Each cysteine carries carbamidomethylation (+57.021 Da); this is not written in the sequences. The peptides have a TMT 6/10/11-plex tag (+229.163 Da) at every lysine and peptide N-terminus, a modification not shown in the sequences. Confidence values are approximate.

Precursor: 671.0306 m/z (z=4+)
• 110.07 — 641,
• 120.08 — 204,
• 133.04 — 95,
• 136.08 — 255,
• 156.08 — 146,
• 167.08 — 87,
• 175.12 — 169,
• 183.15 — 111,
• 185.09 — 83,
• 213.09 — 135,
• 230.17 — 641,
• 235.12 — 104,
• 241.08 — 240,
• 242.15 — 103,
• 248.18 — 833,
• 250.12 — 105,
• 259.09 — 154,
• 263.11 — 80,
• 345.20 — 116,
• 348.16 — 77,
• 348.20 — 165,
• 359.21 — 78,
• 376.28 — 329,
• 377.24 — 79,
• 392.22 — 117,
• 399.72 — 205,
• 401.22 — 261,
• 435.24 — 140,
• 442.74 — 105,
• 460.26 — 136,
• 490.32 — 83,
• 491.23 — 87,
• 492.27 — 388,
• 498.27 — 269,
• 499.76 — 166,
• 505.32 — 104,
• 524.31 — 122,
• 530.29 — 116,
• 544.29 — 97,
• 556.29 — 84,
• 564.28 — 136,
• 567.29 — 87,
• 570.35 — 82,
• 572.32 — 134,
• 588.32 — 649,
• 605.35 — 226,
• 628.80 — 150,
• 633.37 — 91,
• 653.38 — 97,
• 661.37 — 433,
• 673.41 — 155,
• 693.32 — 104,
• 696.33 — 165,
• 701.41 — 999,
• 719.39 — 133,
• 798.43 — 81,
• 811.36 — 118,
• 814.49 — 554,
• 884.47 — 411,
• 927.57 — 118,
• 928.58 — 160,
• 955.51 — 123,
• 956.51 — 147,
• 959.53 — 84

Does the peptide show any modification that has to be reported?
Yes, list phosphorylation on S15.

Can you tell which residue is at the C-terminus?
Arginine (R).

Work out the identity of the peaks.
y1 (175.12); y3 (401.22); y4 (498.27); b1 (377.24); b2 (524.31); b3 (661.37); b4 (798.43); b4++ (399.72); b5++ (435.24); b6++ (499.76); b7++ (564.28); b8++ (628.80); b9++ (693.32); y5-H3PO4 (567.29); y6-H3PO4 (696.33); y7-H3PO4 (811.36); a3 (633.37); immonium H (110.07); immonium F (120.08); whole tag (230.17)

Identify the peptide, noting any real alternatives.
FFHHAEEEEEEEDES[+79.9663]PPER
Confidence in the match: high, 99%

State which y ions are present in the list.
y1, y3 and y4.

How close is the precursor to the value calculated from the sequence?
Expected m/z 671.0274; deviation +4.8 ppm.